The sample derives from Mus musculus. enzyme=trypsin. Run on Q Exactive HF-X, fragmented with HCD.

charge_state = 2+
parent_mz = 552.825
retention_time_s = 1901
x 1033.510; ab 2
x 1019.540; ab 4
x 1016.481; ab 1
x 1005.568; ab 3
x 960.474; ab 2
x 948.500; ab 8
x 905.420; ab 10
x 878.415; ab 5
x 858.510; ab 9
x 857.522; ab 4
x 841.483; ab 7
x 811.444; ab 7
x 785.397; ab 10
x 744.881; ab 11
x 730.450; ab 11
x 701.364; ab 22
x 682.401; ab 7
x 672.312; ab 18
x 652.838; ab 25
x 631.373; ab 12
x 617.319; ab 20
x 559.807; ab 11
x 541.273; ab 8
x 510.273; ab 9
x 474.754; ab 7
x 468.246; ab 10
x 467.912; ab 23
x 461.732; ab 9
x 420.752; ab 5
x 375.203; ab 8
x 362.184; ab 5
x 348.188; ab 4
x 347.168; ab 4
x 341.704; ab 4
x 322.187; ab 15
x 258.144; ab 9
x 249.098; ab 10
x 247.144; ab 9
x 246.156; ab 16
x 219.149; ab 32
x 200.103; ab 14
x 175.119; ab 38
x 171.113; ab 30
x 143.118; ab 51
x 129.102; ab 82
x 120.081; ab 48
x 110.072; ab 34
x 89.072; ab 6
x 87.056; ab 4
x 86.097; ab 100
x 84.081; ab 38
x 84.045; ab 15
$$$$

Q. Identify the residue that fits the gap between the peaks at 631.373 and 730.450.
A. Difference 99.077, in line with valine (V) (residue mass 99.068).

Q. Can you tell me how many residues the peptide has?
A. 9 amino acid residues.

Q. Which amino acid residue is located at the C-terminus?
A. K, lysine.

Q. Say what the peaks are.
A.
y5	631.37
y6 +V	730.45
y7 +Q	858.51
y8 +F	1005.57
b2 +VF	247.14
b3 +Q	375.20
y1-H2O	129.10
y7-NH3	841.48
y7-H2O++	420.75
a2	219.15
imm. E-H2O	84.05
imm. K-NH3	84.08
imm. L/I	86.10
imm. N	87.06
imm. F	120.08

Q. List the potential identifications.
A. VFQVLNEKK
Confidence: secure, 98%

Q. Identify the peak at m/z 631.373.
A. Ion y5 is the peak at m/z 631.373: the last 5 residues (LNEKK), charge 1+.